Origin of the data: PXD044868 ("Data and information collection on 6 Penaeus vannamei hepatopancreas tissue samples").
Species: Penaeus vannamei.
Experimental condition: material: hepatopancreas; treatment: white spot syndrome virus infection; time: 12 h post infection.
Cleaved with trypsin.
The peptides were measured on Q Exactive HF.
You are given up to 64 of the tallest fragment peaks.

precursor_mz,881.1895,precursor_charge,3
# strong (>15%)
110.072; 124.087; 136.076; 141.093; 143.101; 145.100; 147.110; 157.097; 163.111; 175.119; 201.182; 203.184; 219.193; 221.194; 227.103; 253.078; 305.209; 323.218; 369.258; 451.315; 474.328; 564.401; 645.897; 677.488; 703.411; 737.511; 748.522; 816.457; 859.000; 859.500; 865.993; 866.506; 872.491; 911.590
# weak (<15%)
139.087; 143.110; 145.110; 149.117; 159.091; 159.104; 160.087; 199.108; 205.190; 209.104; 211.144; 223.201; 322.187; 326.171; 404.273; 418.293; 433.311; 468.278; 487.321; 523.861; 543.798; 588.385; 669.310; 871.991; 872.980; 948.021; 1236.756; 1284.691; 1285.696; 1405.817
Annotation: 451.315 (y(1) +K[iTRAQ8plex]) | 564.401 (y(2) +I) | 677.488 (y(3) +I) | 748.522 (y(4) +A) | 911.590 (y(5) +Y) | 1236.756 (y(8) +PEV) | 737.511 (b(1) +[iTRAQ8plex]-K[iTRAQ8plex]) | 369.258 (b(1) 2+) | 474.328 (b(3) 2+ +PL) | 523.861 (b(4) 2+ +V) | 588.385 (b(5) 2+ +E) | 645.897 (b(6) 2+ +D) | 1405.817 (b(7) +D) | 703.411 (b(7) 2+) | 816.457 (b(9) 2+ +PE) | 865.993 (b(10) 2+ +V) | 326.171 (internal-PEV) | 669.310 (internal-PLVEDD) | 136.076 (immonium Y)
Candidates:
* [iTRAQ8plex]-K[iTRAQ8plex]PLVEDDPEVYAIIK[iTRAQ8plex], probability 99%
Mods: an iTRAQ 8-plex tag on the N-terminus, an iTRAQ 8-plex tag on K1 and an iTRAQ 8-plex tag on K15; Theoretical neutral mass: 2640.5506 Da; Mass error: -1.5 ppm; Explained intensity: 39%; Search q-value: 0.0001; Protein: Serine hydroxymethyltransferase (C7M84_015982, A0A3R7QFR9); Residues: 34-48; Protein's organism: Penaeus vannamei; Neutral mass: 2640.547 Da; Order not fixed by the main ion series: P2-L3, P8-E9